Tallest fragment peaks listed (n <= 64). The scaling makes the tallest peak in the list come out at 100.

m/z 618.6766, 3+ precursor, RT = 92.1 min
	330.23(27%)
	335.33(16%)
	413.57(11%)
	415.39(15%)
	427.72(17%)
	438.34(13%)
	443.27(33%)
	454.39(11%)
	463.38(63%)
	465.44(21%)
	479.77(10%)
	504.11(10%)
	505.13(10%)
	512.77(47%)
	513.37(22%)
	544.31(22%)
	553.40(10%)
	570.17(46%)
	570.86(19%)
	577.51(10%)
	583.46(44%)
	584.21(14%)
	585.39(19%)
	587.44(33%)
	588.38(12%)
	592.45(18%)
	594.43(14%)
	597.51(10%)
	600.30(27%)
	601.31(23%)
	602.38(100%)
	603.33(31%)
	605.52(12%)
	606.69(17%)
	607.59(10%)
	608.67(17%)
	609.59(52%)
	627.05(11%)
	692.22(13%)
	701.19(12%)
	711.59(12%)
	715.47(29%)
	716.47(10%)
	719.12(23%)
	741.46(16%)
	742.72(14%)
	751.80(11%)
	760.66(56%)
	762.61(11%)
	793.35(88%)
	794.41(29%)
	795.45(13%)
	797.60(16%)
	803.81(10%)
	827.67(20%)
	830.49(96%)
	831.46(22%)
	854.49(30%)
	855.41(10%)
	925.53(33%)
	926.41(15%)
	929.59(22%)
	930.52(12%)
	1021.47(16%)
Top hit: K(me)GC(cam)NLPGIAVDLPAVSTK (more likely than not)
Precursor neutral mass: 1853.008 Da
Matched peaks: 335.33 (y3), 427.72 (b8^2), 454.39 (b9-H2O^2), 463.38 (b9^2), 465.44 (y9^2), 512.77 (b10^2), 585.39 (y6-NH3), 587.44 (b5), 588.38 (b5 iso1), 602.38 (y6), 603.33 (y6 iso1), 627.05 (b12^2), 715.47 (y7), 716.47 (y7 iso1), 741.46 (b7), 760.66 (b15^2), 830.49 (y8), 831.46 (y8 iso1), 854.49 (b8 or b17^2), 925.53 (b9), 926.41 (b9 iso1), 929.59 (y9), 930.52 (y9 iso1)

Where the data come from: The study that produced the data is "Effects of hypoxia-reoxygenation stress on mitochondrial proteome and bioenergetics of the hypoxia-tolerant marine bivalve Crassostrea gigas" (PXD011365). Derived from Magallana gigas. The sample: material: gill mitochondria; extract: phosphoprotein-enriched mitochondrial proteins. Enzyme used for proteolysis: trypsin. Precursors were fragmented using CID. Fragment m/z values are accurate only to about 0.5.